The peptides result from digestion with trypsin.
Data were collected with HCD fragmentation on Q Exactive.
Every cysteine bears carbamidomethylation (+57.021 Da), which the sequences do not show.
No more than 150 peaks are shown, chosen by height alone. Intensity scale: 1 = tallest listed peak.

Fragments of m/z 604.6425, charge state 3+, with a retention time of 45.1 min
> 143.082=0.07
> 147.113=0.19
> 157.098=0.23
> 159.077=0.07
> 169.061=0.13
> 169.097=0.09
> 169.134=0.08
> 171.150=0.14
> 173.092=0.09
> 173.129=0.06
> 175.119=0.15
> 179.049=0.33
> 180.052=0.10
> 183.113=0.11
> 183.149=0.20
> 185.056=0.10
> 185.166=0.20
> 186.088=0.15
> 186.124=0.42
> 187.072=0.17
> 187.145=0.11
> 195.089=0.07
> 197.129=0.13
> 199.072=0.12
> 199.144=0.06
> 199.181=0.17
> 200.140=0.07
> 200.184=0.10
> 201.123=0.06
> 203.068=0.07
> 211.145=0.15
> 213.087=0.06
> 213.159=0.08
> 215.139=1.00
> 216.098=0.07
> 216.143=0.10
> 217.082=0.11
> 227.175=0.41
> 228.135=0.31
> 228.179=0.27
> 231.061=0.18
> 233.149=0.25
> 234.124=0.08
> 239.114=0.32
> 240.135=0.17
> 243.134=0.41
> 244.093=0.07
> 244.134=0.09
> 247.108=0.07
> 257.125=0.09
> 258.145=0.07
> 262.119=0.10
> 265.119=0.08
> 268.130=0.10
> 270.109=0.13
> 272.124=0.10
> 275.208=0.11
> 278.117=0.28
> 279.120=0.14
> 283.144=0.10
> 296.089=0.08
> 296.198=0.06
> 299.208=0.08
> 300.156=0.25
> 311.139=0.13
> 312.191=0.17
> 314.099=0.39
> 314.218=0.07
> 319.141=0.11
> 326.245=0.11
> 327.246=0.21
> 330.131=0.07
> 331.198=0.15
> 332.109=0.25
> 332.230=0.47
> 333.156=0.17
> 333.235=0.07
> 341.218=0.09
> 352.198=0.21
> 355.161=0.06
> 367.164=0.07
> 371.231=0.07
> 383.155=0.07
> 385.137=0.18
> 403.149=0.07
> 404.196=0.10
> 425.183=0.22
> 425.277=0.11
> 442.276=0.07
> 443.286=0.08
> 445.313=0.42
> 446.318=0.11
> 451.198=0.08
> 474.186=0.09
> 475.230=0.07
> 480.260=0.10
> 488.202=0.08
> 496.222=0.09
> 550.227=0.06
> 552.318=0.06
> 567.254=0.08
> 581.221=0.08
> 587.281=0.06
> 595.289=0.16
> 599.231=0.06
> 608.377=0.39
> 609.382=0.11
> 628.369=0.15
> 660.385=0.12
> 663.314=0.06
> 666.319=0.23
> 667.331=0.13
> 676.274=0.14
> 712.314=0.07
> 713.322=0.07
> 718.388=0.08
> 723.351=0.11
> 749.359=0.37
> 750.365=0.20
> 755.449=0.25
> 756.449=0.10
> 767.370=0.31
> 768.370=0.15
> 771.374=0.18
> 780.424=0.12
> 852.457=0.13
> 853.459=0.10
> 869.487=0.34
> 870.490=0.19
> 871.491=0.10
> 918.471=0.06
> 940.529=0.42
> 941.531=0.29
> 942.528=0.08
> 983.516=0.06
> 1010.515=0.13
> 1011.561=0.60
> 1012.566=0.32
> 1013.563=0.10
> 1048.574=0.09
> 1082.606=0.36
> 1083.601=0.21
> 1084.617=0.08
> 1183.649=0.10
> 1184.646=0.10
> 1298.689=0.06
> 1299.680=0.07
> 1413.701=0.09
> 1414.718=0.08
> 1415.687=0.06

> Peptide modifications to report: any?
No, none.

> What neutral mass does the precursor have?
With 1.00728 as the proton mass, (m/z − 1.00728) × 3 = 1810.906 Da.

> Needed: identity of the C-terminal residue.
Lysine (K).

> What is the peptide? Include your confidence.
  IEGVDDTAAANFYLGKK | high, 99%

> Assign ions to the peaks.
y1: 147.113
a2: 215.139
a2 iso1: 216.143
b2: 243.134
int. AAN: 257.125
int. GVD: 272.124
y2: 275.208
int. LGK: 299.208
b3: 300.156
int. DDT-H2O: 314.099
y3-H2O: 314.218
int. VDD: 330.131
int. DDT: 332.109
y3: 332.230
int. ANF: 333.156
y3 iso1: 333.235
int. DDTA: 403.149
int. AANF: 404.196
int. NFY: 425.183
y4: 445.313
y4 iso1: 446.318
int. ANFY: 496.222
y5: 608.377
y5 iso1: 609.382
b7-H2O: 712.314
y6: 755.449
y6 iso1: 756.449
y7-NH3: 852.457
y7-NH3 iso1: 853.459
y7: 869.487
y7 iso1: 870.490
y7 iso2: 871.491
y8: 940.529
y8 iso1: 941.531
y8 iso2: 942.528
y9: 1011.561
y9 iso1: 1012.566
y9 iso2: 1013.563
y10: 1082.606
y10 iso1: 1083.601
y11: 1183.649
y11 iso1: 1184.646
y12: 1298.689
y13: 1413.701

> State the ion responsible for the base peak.
m/z 215.139 is assigned as a2, that is, the first 2 residues (IE), charge 1+, minus CO.